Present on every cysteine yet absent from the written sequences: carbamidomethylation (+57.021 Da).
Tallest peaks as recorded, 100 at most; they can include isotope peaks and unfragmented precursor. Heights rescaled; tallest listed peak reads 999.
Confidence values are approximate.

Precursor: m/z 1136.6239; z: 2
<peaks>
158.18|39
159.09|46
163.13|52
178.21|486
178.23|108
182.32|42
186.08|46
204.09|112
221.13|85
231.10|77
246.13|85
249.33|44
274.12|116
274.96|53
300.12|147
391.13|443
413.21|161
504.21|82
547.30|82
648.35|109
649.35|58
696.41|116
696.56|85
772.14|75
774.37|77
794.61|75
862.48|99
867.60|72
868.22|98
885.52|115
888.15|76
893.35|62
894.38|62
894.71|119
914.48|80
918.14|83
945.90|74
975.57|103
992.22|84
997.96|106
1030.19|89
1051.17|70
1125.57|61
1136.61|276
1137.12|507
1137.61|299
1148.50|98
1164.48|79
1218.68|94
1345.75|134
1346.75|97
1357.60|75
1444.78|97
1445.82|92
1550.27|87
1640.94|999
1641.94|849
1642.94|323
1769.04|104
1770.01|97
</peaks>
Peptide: TECIKPVVQEILTITPFQR
P(correct): 0.99
PTMs: only the fixed ones | Molecular formula: C102H170N26O30S | Theoretical neutral mass: 2271.2297 Da | Explained intensity: 41% | Bond coverage: 9 of 18 | Precursor neutral mass: 2271.233 Da | Order taken from the database: T1-E2, P6-V8, Q9-I11, T13-I14, P16-R19
Peak labels: 231.10 is b2 | 391.13 is b3 | 504.21 is b4 | 547.30 is y4 | 648.35 is y5 | 649.35 is b11^2 | 862.48 is y7 | 975.57 is y8 | 1345.75 is y11 | 1346.75 is y11 13C | 1640.94 is y14 | 1641.94 is y14 13C | 1642.94 is y14 13C2 | 1769.04 is y15

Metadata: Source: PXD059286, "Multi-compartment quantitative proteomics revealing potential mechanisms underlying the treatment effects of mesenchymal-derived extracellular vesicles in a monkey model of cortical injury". Sample: Macaca mulatta. Digest: trypsin. Spectra were acquired by HCD fragmentation; the instrument was Orbitrap Fusion Lumos.